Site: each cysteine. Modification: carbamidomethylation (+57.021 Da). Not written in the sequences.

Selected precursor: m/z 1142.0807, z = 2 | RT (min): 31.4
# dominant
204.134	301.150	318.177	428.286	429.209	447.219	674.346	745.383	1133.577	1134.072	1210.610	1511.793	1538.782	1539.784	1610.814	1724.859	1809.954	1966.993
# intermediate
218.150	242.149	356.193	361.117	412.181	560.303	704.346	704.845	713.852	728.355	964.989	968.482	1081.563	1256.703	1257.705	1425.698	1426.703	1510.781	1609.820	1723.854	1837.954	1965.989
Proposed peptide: LQNPTREELENTIANIENGK, very high
Mods: none | Chemical formula: C95H159N29O36 | Precursor mass error: -1.5 ppm | Matched intensity: 81% | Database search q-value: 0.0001 | Taxon: Acetivibrio thermocellus | Measured neutral mass: 2282.147 Da | Residues whose order the peaks leave open: L1-Q2, P4-E8, N11-T12, G19-K20
Fragment matches:
204.13: y2
242.15: b2
301.15: y3-NH3
318.18: y3
356.19: b3
429.21: y4-H2O
447.22: y4
560.30: y5
674.35: y6
704.35: b12-H2O++
704.85: b12-NH3++
728.36: y7-NH3
745.38: y7
968.48: b8
1081.56: b9
1133.58: precursor-NH3++
1134.07: precursor-NH3++ isotope
1210.61: b10
1425.70: b12
1426.70: b12 isotope
1510.78: a13
1511.79: a13 isotope
1538.78: b13
1539.78: b13 isotope
1609.82: b14
1610.81: b14 isotope
1723.85: b15
1724.86: b15 isotope
1965.99: b17
1966.99: b17 isotope

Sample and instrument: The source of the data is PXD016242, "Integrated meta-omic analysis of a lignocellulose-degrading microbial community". Peptides were produced with trypsin as the protease. The peptide ions were fragmented by HCD; the mass spectrometer was Q Exactive.